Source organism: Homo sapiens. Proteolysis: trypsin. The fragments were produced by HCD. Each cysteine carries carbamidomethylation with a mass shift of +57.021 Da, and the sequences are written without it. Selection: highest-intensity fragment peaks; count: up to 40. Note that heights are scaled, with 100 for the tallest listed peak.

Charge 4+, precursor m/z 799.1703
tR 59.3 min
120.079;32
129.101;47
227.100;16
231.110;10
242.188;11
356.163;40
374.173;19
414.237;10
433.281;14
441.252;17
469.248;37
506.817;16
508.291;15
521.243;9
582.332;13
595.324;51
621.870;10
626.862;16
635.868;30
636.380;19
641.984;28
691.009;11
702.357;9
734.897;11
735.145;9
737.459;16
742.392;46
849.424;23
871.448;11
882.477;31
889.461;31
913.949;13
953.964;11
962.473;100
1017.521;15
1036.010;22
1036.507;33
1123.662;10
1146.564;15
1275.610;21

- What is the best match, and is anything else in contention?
  (-17.03)-QFPLLKGDIKFPEFFKEEQFFSSVFR
Probability correct: 99%

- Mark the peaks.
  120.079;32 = F immonium
129.101;47 = n/a
227.100;16 = n/a
231.110;10 = n/a
242.188;11 = internal LK
356.163;40 = b3
374.173;19 = internal FPE
414.237;10 = internal LKGD
433.281;14 = n/a
441.252;17 = a4
469.248;37 = b4
506.817;16 = n/a
508.291;15 = y4
521.243;9 = internal FPEF
582.332;13 = b5
595.324;51 = y5
621.870;10 = n/a
626.862;16 = b11-H2O^2
635.868;30 = b11^2
636.380;19 = n/a
641.984;28 = y15^3
691.009;11 = y16^3
702.357;9 = y11^2
734.897;11 = n/a
735.145;9 = n/a
737.459;16 = n/a
742.392;46 = y6
849.424;23 = y13^2
871.448;11 = y21^3
882.477;31 = b8
889.461;31 = y7
913.949;13 = y14^2
953.964;11 = y15-NH3^2
962.473;100 = y15^2
1017.521;15 = y8
1036.010;22 = y16^2
1036.507;33 = y16^2 M+1
1123.662;10 = b10
1146.564;15 = y9
1275.610;21 = y10

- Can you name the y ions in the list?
  y4, y5, y6, y7, y8, y9, y10, y11, y13, y14, y15, y16 and y21.